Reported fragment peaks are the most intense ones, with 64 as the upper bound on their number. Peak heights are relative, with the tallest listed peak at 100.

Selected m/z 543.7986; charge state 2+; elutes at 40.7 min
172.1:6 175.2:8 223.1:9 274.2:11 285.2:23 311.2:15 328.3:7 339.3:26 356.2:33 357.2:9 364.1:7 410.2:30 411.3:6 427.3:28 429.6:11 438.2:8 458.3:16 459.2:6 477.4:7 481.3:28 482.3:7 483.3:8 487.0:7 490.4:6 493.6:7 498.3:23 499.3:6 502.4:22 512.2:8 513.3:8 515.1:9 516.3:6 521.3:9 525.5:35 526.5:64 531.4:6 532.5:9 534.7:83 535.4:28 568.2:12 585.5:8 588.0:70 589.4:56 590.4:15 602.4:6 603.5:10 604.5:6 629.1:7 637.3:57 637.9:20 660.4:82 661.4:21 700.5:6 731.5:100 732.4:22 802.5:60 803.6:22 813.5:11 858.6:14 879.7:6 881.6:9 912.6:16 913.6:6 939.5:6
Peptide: GNLAAASDIVR (0.99)
PTMs: none; Chemical formula: C45H79N15O16; Error: -0.3 ppm; Cleavages seen: 8 of 10; Observed mass: 1085.583 Da; Order taken from the database: G1-N2, D8-I9
Ion assignments: b2+ = 172.1, y1+ = 175.2, y2+ = 274.2, b3+ = 285.2, a4+ = 328.3, b4-NH3+ = 339.3, b4+ = 356.2, b4+ isotope = 357.2, b5-NH3+ = 410.2, b5-NH3+ isotope = 411.3, b5+ = 427.3, y9++ = 458.3, b6-NH3+ = 481.3, b6-NH3+ isotope = 482.3, b6+ = 498.3, b6+ isotope = 499.3, y4+ = 502.4, p-H2O++ = 534.7, b7-NH3+ = 568.2, b7+ = 585.5, y5+ = 589.4, y5+ isotope = 590.4, y6+ = 660.4, y6+ isotope = 661.4, y7+ = 731.5, y7+ isotope = 732.4, y8+ = 802.5, y8+ isotope = 803.6, b9+ = 813.5, b10+ = 912.6, b10+ isotope = 913.6

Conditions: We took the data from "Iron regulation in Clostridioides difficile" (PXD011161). The sample was prepared from Clostridioides difficile 050-P50-2011. Cells lysed by sonication in urea/thiourea/CHAPS buffer, acetone precipitation, SDS-PAGE with lanes cut into 10 slices, in-gel trypsin digestion; nanoLC (self-packed C18, 80 min acetic acid/acetonitrile gradient) on an Orbitrap Elite. Recorded for this sample: material: cells (cytoplasmic proteome); genotype: wild type; treatment: high iron; dose: 15 µM iron; time: exponential growth phase; medium: Clostridium difficile minimal medium (CDMM). Digestion enzyme: trypsin. Peptides were fragmented with CID and the spectra were recorded on LTQ Orbitrap Elite. Fragment tolerance: 0.5 m/z.